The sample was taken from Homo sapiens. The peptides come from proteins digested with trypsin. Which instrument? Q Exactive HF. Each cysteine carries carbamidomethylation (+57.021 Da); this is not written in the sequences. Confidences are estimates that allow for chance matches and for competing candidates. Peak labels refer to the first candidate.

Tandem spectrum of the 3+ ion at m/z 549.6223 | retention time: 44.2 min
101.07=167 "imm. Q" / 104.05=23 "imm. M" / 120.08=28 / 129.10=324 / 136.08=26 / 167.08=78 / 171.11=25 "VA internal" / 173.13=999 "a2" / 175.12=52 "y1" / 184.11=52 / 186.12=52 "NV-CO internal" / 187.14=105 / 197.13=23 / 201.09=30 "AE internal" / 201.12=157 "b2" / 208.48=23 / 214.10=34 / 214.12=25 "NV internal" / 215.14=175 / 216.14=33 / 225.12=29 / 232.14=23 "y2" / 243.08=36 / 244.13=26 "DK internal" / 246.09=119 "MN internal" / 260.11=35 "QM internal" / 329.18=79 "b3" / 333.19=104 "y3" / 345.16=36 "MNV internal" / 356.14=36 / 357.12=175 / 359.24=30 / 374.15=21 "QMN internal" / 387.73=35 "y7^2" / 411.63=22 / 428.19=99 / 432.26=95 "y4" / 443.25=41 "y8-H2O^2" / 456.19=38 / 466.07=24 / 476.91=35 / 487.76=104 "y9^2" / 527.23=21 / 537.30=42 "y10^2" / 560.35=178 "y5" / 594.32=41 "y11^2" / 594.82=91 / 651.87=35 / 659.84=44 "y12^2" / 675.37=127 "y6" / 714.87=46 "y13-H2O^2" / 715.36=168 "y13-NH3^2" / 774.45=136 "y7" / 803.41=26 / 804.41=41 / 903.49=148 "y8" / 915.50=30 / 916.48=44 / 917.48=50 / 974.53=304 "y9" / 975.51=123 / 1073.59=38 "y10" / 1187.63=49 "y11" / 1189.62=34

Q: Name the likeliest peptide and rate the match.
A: {"SIQMNVAEVDKVTGR": 0.99}

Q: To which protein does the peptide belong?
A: Small ribosomal subunit protein eS21 (RPS21, P63220), residues 31 to 45.

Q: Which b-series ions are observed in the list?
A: b2 and b3.

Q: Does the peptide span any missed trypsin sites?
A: The count is 1, after K11.